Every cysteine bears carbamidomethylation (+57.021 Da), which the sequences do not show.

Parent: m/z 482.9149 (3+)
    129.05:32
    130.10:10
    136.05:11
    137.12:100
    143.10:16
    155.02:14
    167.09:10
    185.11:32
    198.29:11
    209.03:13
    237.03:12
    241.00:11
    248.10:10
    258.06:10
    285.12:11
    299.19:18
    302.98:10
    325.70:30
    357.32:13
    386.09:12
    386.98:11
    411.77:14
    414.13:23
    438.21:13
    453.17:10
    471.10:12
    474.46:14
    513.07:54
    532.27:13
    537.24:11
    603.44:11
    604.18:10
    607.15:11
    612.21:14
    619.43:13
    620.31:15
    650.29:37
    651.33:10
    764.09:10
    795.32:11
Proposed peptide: no peptide assigned
Neutral mass: 1445.723 Da

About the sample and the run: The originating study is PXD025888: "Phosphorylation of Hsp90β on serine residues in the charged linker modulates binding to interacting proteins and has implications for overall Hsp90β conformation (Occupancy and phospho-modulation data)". The origin of the sample is Homo sapiens. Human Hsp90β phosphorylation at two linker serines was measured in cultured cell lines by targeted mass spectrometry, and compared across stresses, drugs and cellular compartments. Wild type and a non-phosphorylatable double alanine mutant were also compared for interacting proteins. For these measurements the instrument was Orbitrap Fusion. Fragment m/z values are accurate only to about 0.5.